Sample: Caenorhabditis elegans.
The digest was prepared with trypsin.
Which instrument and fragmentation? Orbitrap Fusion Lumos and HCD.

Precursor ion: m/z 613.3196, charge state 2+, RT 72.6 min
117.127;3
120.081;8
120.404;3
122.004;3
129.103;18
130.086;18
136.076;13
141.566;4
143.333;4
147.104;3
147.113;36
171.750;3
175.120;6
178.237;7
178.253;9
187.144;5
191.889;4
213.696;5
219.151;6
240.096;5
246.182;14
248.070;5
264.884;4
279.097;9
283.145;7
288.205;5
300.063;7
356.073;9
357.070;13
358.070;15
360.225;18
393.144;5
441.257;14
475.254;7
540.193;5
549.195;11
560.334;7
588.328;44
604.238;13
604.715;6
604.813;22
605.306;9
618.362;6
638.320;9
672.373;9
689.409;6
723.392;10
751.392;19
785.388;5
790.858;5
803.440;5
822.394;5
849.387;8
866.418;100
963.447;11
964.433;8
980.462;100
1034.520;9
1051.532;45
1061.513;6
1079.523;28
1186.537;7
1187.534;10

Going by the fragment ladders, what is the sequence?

The precursor ion (m/z 613.3196, charge 2+) has a neutral mass of 1224.625 Da.

The y ladder begins at 19.018 (water plus a proton) and is read from the C-terminus:
y1 147.113: +128.095 = K
y2 246.182: +99.069 = V
y3 360.225: +114.043 = N
y4 475.254: +115.029 = D
y5 638.320: +163.066 = Y
y6 785.388: +147.068 = F
The gap from the last y ion to the whole peptide (MH+) is 440.24, which corresponds to unidentified residues

Start at 1.007 (a proton) and follow the b series from the N-terminus:
b 441.257: +440.250 = unidentified residues
b 588.328: +147.071 = F
b 751.392: +163.064 = Y
b 866.418: +115.026 = D
b 980.462: +114.044 = N
b 1079.523: +99.061 = V
The last b ion falls 128.10 short of MH+ minus water, which corresponds to K

Putting the steps together: <gap 440.250>FYDNVK. This is not a full sequence.

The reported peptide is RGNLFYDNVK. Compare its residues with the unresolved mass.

RGNL accounts for the 440.250 gap (calc. 440.250).
The whole peptide comes to 1224.625 Da, against 1224.625 measured.

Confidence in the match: high, 99%
Fragment assignments:
m/z 980.46: b8
m/z 866.42: b7
m/z 1051.53: y9-H2O
m/z 588.33: b5
m/z 147.11: y1
m/z 1079.52: b9
m/z 604.81: p-NH3(2+)
m/z 751.39: b6
m/z 360.23: y3
m/z 129.10: y1-H2O
m/z 130.09: y1-NH3
m/z 246.18: y2
m/z 441.26: b4
m/z 136.08: Imm-Y
m/z 723.39: a6
m/z 279.10: int. YD
m/z 638.32: y5
m/z 849.39: b7-NH3
m/z 120.08: Imm-F
m/z 475.25: y4
m/z 560.33: a5
m/z 1061.51: b9-H2O
m/z 785.39: y6
m/z 393.14: int. YDN